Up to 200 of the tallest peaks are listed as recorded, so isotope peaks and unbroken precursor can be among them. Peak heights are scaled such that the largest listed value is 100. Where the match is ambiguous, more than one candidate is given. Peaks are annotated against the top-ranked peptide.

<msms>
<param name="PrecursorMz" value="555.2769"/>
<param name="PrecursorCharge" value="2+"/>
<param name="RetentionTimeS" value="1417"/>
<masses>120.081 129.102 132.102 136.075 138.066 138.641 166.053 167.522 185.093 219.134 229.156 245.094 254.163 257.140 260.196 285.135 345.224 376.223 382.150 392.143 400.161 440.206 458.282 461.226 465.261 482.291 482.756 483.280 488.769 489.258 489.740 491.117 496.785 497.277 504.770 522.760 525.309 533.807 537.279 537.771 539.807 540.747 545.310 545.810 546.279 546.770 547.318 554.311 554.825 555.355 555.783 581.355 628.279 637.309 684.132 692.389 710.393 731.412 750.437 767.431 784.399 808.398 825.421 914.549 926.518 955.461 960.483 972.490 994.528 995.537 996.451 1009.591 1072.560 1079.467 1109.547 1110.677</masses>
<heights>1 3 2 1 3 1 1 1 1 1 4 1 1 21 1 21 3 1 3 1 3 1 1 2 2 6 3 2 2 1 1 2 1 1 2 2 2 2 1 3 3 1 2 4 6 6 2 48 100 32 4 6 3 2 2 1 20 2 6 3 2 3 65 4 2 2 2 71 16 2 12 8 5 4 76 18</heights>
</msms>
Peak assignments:
132.10: y(1)
345.22: y(3)
581.36: y(5)
710.39: y(6)
825.42: y(7)
972.49: y(8)
285.14: b(2)
400.16: b(3)
628.28: b(5)
465.26: y(4)-NH3
692.39: y(6)-H2O
808.40: y(7)-NH3
955.46: y(8)-NH3
382.15: b(3)-H2O
257.14: a(2)
546.28: parent-H2O++
546.77: parent-NH3++
1109.55: parent
392.14: int(FDE)
120.08: Imm-F
Putative peptide: HFDEVHRGL [very high, 99%]
Precursor mass error: -1.9 ppm
Source protein: Zinc finger protein 800 (ZNF800, Q2TB10)
Protein positions: 305-313
Organism: Homo sapiens
Neutral mass: 1108.539 Da
Stretches of unproven order: R7-G8

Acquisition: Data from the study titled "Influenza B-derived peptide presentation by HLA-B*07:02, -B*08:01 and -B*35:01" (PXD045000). Material from Homo sapiens was analysed. Sample details: strain: C1R.B*07:02; material: B-lymphoblastoid cells; genotype: transfected with HLA-B*07:02; treatment: uninfected; extract: HLA class I peptides immunopurified with W6/32 antibody; fraction: pool 2. The analysis was done without digesting the sample with a protease. Acquisition instrument: Q Exactive.